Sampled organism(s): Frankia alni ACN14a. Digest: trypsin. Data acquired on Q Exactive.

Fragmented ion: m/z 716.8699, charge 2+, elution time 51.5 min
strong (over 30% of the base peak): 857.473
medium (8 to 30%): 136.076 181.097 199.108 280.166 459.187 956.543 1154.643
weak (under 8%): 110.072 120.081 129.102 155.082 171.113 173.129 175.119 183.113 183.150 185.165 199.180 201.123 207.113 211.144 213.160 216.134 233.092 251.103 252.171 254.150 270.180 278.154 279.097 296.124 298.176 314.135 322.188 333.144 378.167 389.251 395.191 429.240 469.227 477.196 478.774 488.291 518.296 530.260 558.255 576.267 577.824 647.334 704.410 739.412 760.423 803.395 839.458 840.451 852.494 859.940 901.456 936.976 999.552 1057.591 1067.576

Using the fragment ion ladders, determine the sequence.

The neutral mass calculated from the precursor m/z 716.8699 and charge 2+ is 1431.725 Da.

y fragments, read from the C-terminus, starting with one water and one proton (19.018):
y1 175.119: +156.101 = R
y3 389.251: +214.132 = maybe L/I + T; order not shown
y4 518.296: +129.045 = E
y5 647.334: +129.038 = E
y6 760.423: +113.089 = L/I
y7 857.473: +97.050 = P
y8 956.543: +99.070 = V
y9 1057.591: +101.048 = T
y10 1154.643: +97.052 = P
From the last y ion to the intact peptide (MH+): 278.09 = maybe D + Y, or F + M, or M + M(+15.99); order not shown

b ladder, read from the N-terminal end, beginning with a proton (1.007):
b2 279.097: +278.090 = maybe D + Y, or F + M, or M + M(+15.99); order not shown
b4 477.196: +198.099 = maybe P + T; order not shown
b5 576.267: +99.071 = V

These steps get as far as {278.090}PTVPLEE{214.132}R, leaving the gaps open. L stands for leucine or isoleucine, which have the same mass.

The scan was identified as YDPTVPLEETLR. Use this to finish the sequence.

Gap 278.090 -> YD (278.090)
Gap 214.132 -> TL (214.132)
Its calculated mass is 1431.725 Da, and the precursor gives 1431.725.

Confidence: 99%
Ions assigned: 136.076 imm(Y) | 171.113 PT-CO internal | 173.129 TV-CO internal | 175.119 y1 | 181.097 PT-H2O internal | 183.113 TV-H2O internal | 183.150 PL-CO internal | 199.108 PT internal | 201.123 TV internal | 211.144 PL internal | 251.103 a2 | 279.097 b2 | 280.166 PTV-H2O internal | 296.124 DPT-H2O internal | 298.176 PTV internal | 314.135 DPT internal | 389.251 y3 | 429.240 y7++ | 459.187 b4-H2O | 469.227 PLEE internal | 477.196 b4 | 478.774 y8++ | 518.296 y4 | 558.255 b5-H2O | 576.267 b5 | 577.824 y10++ | 647.334 y5 | 760.423 y6 | 839.458 y7-H2O | 840.451 y7-NH3 | 857.473 y7 | 956.543 y8 | 1057.591 y9 | 1154.643 y10